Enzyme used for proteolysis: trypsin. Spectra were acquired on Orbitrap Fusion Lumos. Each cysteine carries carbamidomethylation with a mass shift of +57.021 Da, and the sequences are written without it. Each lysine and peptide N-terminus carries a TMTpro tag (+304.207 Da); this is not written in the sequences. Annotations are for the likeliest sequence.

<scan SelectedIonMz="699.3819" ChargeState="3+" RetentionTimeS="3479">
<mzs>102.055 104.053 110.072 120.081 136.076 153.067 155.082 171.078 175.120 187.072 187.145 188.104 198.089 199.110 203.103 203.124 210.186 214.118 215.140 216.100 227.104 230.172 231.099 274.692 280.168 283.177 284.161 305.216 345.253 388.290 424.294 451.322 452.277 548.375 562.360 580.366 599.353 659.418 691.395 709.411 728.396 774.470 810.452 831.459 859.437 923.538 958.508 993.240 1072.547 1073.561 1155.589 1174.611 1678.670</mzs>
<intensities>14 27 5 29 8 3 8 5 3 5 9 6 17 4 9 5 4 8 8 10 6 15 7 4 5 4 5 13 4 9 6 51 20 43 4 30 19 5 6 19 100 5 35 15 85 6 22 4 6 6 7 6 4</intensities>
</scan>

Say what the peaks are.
[(102.055, "immonium E"), (104.053, "immonium M"), (120.081, "immonium F"), (187.145, "int. TI-CO"), (188.104, "int. NT-CO"), (198.089, "int. NT-H2O"), (203.103, "int. TE-CO"), (214.118, "int. VN"), (215.140, "int. TI"), (216.100, "int. NT"), (231.099, "int. TE"), (305.216, "intact tag"), (424.294, "a1"), (451.322, "y1"), (562.360, "y2-H2O"), (580.366, "y2"), (599.353, "b2"), (691.395, "y3-H2O"), (709.411, "y3"), (728.396, "b3"), (810.452, "y4"), (859.437, "b4"), (923.538, "y5"), (958.508, "b5"), (1072.547, "b6"), (1155.589, "b7-H2O")]

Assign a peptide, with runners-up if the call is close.
FFEMVNTITEEK, probability 99%

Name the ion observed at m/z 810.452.
The signal at m/z 810.452 corresponds to y4, namely the last 4 residues (TEEK), charge 1+.

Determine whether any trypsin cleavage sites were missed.
No missed cleavages.